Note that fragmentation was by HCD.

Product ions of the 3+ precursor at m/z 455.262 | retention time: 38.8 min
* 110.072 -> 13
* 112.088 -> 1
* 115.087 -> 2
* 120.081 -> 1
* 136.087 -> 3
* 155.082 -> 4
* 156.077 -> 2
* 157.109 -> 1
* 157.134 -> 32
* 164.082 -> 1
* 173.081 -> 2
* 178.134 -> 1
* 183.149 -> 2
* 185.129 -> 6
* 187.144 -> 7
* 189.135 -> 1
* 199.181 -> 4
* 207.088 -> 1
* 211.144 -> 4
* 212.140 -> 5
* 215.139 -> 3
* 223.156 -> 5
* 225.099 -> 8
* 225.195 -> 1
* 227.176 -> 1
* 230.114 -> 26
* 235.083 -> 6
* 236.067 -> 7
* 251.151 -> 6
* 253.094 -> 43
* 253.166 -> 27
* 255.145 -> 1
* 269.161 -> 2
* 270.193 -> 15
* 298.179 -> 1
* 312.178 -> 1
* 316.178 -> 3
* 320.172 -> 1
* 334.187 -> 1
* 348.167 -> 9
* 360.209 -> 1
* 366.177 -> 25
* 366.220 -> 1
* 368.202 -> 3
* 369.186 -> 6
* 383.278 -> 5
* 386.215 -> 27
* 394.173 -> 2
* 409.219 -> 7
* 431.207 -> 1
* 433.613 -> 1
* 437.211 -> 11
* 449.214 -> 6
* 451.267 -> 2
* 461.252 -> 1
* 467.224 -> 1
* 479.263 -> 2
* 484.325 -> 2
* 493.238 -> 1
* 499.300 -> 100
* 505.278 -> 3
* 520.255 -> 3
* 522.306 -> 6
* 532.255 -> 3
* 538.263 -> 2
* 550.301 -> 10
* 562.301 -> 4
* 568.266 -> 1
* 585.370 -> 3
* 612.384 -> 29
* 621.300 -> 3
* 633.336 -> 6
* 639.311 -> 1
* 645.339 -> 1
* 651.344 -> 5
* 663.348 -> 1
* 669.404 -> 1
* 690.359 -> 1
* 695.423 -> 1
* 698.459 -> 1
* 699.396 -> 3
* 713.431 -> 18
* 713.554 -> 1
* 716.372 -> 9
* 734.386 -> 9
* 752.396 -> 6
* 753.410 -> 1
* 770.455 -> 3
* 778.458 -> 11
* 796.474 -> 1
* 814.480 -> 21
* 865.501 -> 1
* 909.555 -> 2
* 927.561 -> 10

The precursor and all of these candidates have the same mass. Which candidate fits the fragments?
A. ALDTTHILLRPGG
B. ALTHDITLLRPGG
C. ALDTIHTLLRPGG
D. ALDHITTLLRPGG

Answer: D
How many b and y ions match? 7 for A, 9 for B, 8 for C and 12 for D.

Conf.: 99%
Assignments: {"110.072": "H immonium", "112.088": "R-NH3 immonium", "155.082": "internal PG", "157.134": "a2", "185.129": "b2", "187.144": "internal IT-CO", "199.181": "internal LL-CO", "215.139": "internal IT", "223.156": "internal HI-CO", "225.099": "internal DH-CO", "227.176": "internal LL", "230.114": "y3", "251.151": "internal HI", "253.094": "internal DH", "270.193": "internal LR", "298.179": "y6-NH3(2+)", "366.177": "internal LDH", "368.202": "y4-H2O", "369.186": "y4-NH3", "383.278": "internal LLR", "386.215": "y4", "409.219": "a4", "437.211": "b4", "467.224": "internal DHIT", "479.263": "internal LDHI", "484.325": "internal TLLR", "499.300": "y5", "522.306": "a5", "550.301": "b5", "612.384": "y6", "633.336": "b6-H2O", "651.344": "b6", "695.423": "y7-H2O", "713.431": "y7", "734.386": "b7-H2O", "752.396": "b7", "796.474": "y8-H2O", "814.480": "y8", "909.555": "y9-H2O", "927.561": "y9"}